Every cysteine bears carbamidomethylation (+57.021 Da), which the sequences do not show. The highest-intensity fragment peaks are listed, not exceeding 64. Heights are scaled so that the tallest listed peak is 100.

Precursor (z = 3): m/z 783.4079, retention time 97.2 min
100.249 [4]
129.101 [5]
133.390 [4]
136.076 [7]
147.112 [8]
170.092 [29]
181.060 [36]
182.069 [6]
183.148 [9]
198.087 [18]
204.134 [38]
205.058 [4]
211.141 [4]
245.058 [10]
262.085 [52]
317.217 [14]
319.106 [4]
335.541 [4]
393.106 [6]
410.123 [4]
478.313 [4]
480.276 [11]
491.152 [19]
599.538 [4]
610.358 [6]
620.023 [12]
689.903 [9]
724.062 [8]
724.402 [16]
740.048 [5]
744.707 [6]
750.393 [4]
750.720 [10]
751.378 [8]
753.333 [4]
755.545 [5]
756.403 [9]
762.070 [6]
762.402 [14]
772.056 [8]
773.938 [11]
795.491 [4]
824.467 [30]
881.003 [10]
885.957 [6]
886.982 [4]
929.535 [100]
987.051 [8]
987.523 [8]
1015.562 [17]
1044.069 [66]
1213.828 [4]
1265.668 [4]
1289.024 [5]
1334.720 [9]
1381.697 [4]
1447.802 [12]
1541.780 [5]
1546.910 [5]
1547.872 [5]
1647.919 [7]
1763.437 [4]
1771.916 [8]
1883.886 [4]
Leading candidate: NM[Oxidation]GGDPITVIDEIRDLLYIGK - 0.99
Modified residues: oxidation on M2; Calculated monoisotopic mass: 2347.2093 Da; Mass error: -3.2 ppm; Backbone bonds with an ion: 14 of 20; Source protein: Complement factor B (CFB, P00751); Position in protein: 393-413; Protein's organism: Homo sapiens; Measured neutral mass: 2347.202 Da
Peak assignments:
100.249 [4] (n/a)
129.101 [5] (y1-H2O)
133.390 [4] (n/a)
136.076 [7] (immonium Y)
147.112 [8] (y1)
170.092 [29] (n/a)
181.060 [36] (n/a)
182.069 [6] (n/a)
183.148 [9] (n/a)
198.087 [18] (b2-CH4SO)
204.134 [38] (y2)
205.058 [4] (n/a)
211.141 [4] (n/a)
245.058 [10] (b2-NH3)
262.085 [52] (b2)
317.217 [14] (y3)
319.106 [4] (b3)
335.541 [4] (n/a)
393.106 [6] (n/a)
410.123 [4] (n/a)
478.313 [4] (n/a)
480.276 [11] (y4)
491.152 [19] (b5)
599.538 [4] (n/a)
610.358 [6] (y10 2+)
620.023 [12] (n/a)
689.903 [9] (n/a)
724.062 [8] (n/a)
724.402 [16] (y12 2+)
740.048 [5] (n/a)
744.707 [6] (n/a)
750.393 [4] (n/a)
750.720 [10] (n/a)
751.378 [8] (n/a)
753.333 [4] (n/a)
755.545 [5] (n/a)
756.403 [9] (n/a)
762.070 [6] (p-CH4SO 3+)
762.402 [14] (p-CH4SO 3+ isotope)
772.056 [8] (n/a)
773.938 [11] (y13 2+)
795.491 [4] (n/a)
824.467 [30] (y14 2+)
881.003 [10] (y15 2+)
885.957 [6] (n/a)
886.982 [4] (n/a)
929.535 [100] (y16 2+)
987.051 [8] (y17 2+)
987.523 [8] (n/a)
1015.562 [17] (y18 2+)
1044.069 [66] (y19 2+)
1213.828 [4] (n/a)
1265.668 [4] (n/a)
1289.024 [5] (n/a)
1334.720 [9] (y11)
1381.697 [4] (n/a)
1447.802 [12] (y12)
1541.780 [5] (n/a)
1546.910 [5] (y13)
1547.872 [5] (n/a)
1647.919 [7] (y14)
1763.437 [4] (n/a)
1771.916 [8] (n/a)
1883.886 [4] (n/a)

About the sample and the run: The sample analysed here came from Homo sapiens. Ion dissociation was performed by HCD.